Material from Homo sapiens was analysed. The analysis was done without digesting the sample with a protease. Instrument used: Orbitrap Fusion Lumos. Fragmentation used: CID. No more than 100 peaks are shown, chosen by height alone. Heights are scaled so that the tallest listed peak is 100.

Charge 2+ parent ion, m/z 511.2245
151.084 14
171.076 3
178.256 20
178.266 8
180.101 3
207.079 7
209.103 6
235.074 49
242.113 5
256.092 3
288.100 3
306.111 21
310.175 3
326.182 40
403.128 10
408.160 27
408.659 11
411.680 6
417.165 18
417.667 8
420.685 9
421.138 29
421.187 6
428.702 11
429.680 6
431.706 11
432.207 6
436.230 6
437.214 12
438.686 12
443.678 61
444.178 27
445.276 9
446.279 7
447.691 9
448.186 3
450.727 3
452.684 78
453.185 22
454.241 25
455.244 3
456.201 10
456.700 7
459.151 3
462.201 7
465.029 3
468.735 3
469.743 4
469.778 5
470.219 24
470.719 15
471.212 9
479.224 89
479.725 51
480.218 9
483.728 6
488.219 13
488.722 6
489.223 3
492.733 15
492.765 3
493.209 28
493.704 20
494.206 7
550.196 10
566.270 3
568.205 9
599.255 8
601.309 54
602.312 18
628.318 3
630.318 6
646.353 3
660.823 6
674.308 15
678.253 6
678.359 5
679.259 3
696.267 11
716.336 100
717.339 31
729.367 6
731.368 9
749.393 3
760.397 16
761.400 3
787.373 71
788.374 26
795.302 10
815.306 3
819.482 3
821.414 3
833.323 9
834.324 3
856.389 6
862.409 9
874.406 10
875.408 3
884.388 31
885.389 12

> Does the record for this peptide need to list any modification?
Yes, this peptide carries oxidation on M1.

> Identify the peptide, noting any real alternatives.
M[Oxidation]SADFQHAV
Probability correct: 99%

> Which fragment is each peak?
b2-CH4SO (171.076) | a2 (207.079) | internal-HA (209.103) | b2 (235.074) | b3-CH4SO (242.113) | b3-H2O (288.100) | b3 (306.111) | y3 (326.182) | b4-H2O (403.128) | b7-H2O++ (408.160) | b7-H2O++ iso1 (408.659) | b7++ (417.165) | b7++ iso1 (417.667) | b4 (421.138) | y8-H2O++ (428.702) | y4-H2O (436.230) | y4-NH3 (437.214) | b8-H2O++ (443.678) | b8-H2O++ iso1 (444.178) | b8++ (452.684) | b8++ iso1 (453.185) | y4 (454.241) | y4 iso1 (455.244) | internal-ADFQ (462.201) | precursor-CH4SO++ (479.224) | precursor-CH4SO++ iso1 (479.725) | b5-H2O (550.196) | b5 (568.205) | y5 (601.309) | y5 iso1 (602.312) | b6-H2O (678.253) | b6-H2O iso1 (679.259) | b6 (696.267) | y6 (716.336) | y6 iso1 (717.339) | y7 (787.373) | y7 iso1 (788.374) | b7-H2O (815.306) | b7 (833.323) | b7 iso1 (834.324) | y8-H2O (856.389) | y8 (874.406) | y8 iso1 (875.408)

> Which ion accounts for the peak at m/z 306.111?
mz=306.111; ion=b3; description=the first 3 residues (MSA), charge 1+

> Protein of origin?
Pyridoxal phosphate homeostasis protein (PLPBP, O94903), residues 225 to 233.